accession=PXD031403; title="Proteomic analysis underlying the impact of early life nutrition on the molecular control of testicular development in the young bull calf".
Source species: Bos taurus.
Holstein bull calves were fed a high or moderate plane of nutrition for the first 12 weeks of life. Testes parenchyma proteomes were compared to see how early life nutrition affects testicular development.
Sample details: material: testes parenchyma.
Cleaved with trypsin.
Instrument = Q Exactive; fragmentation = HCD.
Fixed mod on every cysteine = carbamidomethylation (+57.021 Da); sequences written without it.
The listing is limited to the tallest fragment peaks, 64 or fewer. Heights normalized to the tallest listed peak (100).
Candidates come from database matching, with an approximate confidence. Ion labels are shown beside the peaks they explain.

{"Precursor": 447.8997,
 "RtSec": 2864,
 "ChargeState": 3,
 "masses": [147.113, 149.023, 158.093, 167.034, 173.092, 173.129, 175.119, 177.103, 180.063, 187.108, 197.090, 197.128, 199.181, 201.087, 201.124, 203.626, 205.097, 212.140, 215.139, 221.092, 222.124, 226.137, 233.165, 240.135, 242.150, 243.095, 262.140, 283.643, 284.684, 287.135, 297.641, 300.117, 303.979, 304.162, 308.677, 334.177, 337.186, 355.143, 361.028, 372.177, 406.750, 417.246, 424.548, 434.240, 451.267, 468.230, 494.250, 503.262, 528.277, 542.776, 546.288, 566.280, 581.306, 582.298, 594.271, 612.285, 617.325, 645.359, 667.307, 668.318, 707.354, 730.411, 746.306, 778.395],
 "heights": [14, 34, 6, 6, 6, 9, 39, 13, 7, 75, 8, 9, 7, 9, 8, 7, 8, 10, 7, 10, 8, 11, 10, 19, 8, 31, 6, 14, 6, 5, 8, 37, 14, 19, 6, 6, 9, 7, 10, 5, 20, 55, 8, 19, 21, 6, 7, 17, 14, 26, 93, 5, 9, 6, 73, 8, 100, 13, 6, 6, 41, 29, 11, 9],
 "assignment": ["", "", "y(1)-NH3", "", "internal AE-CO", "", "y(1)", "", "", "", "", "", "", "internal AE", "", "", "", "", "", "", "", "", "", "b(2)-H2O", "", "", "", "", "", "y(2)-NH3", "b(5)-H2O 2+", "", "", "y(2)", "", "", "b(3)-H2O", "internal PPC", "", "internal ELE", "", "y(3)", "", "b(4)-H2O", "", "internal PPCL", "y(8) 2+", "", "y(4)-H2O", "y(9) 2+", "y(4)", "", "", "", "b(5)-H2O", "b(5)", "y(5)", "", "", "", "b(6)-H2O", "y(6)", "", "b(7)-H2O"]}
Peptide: EKPPCLAELER, 99%
Error: +1.1 ppm | Protein's organism: Bos taurus | Measured neutral mass: 1340.677 Da | Order not fixed by the main ion series: E1-K2, P4-C5